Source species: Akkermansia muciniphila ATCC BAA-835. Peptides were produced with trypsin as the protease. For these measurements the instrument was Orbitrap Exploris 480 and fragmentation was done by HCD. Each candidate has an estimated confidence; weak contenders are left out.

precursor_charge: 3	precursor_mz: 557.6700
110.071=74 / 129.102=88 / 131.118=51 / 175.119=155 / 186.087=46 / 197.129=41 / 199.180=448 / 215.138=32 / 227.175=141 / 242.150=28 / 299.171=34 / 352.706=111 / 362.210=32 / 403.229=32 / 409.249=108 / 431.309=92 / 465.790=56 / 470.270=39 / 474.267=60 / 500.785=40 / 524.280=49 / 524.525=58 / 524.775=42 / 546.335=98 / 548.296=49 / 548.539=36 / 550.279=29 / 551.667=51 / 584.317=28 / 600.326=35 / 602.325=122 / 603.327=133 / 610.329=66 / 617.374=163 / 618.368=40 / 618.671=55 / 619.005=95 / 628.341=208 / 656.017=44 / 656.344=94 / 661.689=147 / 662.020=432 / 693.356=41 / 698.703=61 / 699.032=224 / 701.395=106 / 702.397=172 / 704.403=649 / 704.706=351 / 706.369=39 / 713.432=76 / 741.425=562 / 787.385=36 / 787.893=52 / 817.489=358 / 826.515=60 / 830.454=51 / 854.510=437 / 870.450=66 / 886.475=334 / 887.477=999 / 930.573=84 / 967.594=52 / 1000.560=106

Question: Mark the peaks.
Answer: 175.119: y1 | 352.706: y6++ | 362.210: b7-H2O++ | 409.249: y7++ | 431.309: y3 | 465.790: y8++ | 470.270: b4 | 546.335: y4 | 551.667: parent-H2O+++ | 610.329: b6-H2O | 617.374: y5 | 628.341: b6 | 704.403: y6 | 713.432: a7 | 741.425: b7 | 817.489: y7 | 826.515: a8 | 854.510: b8 | 930.573: y8 | 967.594: b9

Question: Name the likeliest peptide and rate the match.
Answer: VRVDGTLLLSADKKR, secure, 99%
Likely also present: IIGQVQAIDR, 2+, precursor 556.83. Ions: 227.175: b2 | 403.229: y3 | 474.267: y4 | 602.325: y5 | 701.395: y6 | 886.475: y8